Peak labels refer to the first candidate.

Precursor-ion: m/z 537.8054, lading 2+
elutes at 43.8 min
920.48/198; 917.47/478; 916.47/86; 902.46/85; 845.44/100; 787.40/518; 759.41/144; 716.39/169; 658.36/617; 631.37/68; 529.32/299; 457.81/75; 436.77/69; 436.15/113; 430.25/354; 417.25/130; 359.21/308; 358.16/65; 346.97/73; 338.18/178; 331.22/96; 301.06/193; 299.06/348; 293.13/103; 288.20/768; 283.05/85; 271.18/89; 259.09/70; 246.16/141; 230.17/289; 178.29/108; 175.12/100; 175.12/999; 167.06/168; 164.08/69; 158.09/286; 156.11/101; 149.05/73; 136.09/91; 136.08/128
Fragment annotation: {"y1-NH3": 158.09, "y1": 175.12, "intact tag": 230.17, "internal EE": 259.09, "y2-NH3": 271.18, "y2": 288.20, "a1": 331.22, "internal VEE": 358.16, "b1": 359.21, "y3": 417.25, "b2": 430.25, "b3": 529.32, "b4": 658.36, "y6": 716.39, "a5": 759.41, "b5": 787.40}
Leading candidate: (+229.16)-EAVEEIR
Assignment confidence: firm, 99%
Error: +4.0 ppm
Intensity explained: 62%
Cleavages seen: 6 of 6

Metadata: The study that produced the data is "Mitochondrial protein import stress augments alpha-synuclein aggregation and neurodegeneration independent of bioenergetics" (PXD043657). The sample was sourced from Mus musculus. Recorded for this sample: material: spinal cord, Triton X-100 insoluble fraction; extract: 0.5% Triton X-100 insoluble fraction. Cleavage enzyme: trypsin. Run on Orbitrap Fusion Lumos.